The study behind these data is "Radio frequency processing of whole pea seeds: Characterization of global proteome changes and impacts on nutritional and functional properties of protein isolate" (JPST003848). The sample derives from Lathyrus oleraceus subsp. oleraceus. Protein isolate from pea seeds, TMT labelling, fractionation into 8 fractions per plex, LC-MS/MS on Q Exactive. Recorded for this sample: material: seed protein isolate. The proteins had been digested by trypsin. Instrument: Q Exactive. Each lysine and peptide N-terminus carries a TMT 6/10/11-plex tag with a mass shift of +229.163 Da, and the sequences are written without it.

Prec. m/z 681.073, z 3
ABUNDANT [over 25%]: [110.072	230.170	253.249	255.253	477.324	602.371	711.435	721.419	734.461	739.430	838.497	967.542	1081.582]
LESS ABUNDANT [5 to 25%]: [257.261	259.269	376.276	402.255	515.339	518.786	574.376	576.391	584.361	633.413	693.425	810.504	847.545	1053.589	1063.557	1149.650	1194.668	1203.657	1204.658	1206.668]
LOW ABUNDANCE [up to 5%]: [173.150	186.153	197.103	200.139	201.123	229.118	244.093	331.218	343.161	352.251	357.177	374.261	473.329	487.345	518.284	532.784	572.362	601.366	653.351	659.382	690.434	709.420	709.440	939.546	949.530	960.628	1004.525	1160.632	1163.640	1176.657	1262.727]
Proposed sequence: TALSHVENLITGVTK, 99%
Modifications: only the fixed ones
Elemental formula: C85[13C]8H159N21[15N]2O27
Share of listed intensity explained: 75%
Bonds covered: 14 of 14
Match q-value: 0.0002
Residues the ladder does not order: none
Annotation:
b5	739.430
b4	602.371
b8	1081.582
imm H	110.072
a5	711.435
b7	967.542
y5	734.461
b5-H2O	721.419
b6	838.497
cleaved tag	230.170
y2	477.324
b3	515.339
y4	633.413
b4-H2O	584.361
y1	376.276
b9	1194.668
a8	1053.589
b2	402.255
y6	847.545
y3	576.391
a6	810.504
a4	574.376
a7	939.546
internal VEN	343.161
internal EN	244.093
b1	331.218
a3	487.345
internal VE	229.118
b9-H2O	1176.657
internal ENL	357.177
b8-NH3 2+	532.784
y7	960.628
b7-H2O	949.530
a2	374.261
internal LS	201.123